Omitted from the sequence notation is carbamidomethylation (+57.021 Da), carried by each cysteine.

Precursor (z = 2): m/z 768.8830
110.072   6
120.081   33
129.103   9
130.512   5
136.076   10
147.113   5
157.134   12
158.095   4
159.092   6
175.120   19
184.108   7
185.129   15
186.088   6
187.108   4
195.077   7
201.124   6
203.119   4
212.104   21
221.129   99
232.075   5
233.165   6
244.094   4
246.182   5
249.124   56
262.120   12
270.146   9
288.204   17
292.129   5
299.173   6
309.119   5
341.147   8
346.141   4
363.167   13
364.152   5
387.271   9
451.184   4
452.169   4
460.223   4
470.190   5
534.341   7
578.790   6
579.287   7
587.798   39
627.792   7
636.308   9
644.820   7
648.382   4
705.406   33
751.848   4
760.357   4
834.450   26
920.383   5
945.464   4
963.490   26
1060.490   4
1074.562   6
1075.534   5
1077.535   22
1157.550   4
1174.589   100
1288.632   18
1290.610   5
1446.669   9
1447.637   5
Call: TFNPNEEGNFVLR
Confidence: almost certain, 99%
Calculated monoisotopic mass: 1535.7369 Da; Precursor error: +9.5 ppm; Backbone bonds with an ion: 11 of 12; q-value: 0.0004; Peptide ends: one end was not made by the enzyme
Peak labels: {"y10": 1174.589, "a2": 221.129, "b2": 249.124, "y10 2+": 587.798, "y6": 705.406, "F immonium": 120.081, "y8": 963.490, "y7": 834.450, "y9": 1077.535, "int. NP": 212.104, "y1": 175.120, "y11": 1288.632, "y2": 288.204, "b3": 363.167, "int. FN": 262.120, "y11-NH3 2+": 636.308, "y3": 387.271, "int. PNE": 341.147, "int. NP-CO": 184.108, "y10-NH3 2+": 579.287, "y4": 534.341, "y11 2+": 644.820, "y10-H2O 2+": 578.790, "int. PNEE": 470.190, "int. NE": 244.094, "b3-NH3": 346.141, "b4": 460.223, "y1-NH3": 158.095, "y5": 648.382}

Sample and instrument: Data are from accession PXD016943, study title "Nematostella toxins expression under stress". Species sampled: Nematostella vectensis. Recorded for this sample: material: whole polyps (3 females pooled); strain: North Carolina population; treatment: control (20 °C, normal conditions). Digestion was done with trypsin. Spectra from Q Exactive, fragmentation method HCD.